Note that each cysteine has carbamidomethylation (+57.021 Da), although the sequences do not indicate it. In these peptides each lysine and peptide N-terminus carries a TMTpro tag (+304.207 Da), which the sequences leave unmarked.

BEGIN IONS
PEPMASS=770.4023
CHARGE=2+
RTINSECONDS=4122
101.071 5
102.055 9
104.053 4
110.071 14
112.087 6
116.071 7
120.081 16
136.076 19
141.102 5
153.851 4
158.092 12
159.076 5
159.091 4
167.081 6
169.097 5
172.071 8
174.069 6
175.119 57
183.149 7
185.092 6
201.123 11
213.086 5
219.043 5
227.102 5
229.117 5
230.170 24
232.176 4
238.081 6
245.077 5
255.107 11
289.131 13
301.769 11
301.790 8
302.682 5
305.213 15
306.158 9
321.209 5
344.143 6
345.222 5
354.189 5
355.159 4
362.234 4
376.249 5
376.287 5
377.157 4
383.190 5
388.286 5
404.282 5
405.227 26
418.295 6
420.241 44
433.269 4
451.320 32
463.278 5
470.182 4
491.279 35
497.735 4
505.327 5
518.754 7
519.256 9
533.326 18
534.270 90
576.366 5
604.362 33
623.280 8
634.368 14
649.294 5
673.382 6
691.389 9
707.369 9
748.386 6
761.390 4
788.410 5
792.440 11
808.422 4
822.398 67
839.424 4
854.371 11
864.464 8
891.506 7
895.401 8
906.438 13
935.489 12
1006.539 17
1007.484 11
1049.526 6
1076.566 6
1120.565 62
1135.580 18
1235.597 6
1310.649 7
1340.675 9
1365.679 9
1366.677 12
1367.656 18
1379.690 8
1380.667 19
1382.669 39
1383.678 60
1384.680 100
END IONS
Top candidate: DITGTVDEVMR (prob. 0.99)
Modifications: only the fixed ones | Precursor mass error: -2.2 ppm | Explained intensity: 38% | Cleavages seen: 10 of 10 | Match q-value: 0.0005 | Stretches of unproven order: none
Peak identities: 175.119 = y1, 306.158 = y2, 405.227 = y3, 534.270 = y4, 649.294 = y5, 906.438 = y8, 1007.484 = y9, 1120.565 = y10, 420.241 = b1, 533.326 = b2, 634.368 = b3, 691.389 = b4, 792.440 = b5, 891.506 = b6, 1006.539 = b7, 1135.580 = b8, 1365.679 = b10, 158.092 = y1-NH3, 289.131 = y2-NH3, 673.382 = b4-H2O, 505.327 = a2, 761.390 = prec-H2O²⁺, 344.143 = internal-VDE, 102.055 = imm. E, 104.053 = imm. M, 112.087 = imm. R-NH3, 305.213 = tag ion, 1366.677 = b10 isotope

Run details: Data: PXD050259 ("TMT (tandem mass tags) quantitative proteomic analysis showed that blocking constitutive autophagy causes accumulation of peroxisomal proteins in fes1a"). The biological material was derived from Arabidopsis thaliana. Sample conditions: material: seedlings; medium: MS solid medium. The protease used was trypsin. Instrument: Q Exactive HF, HCD.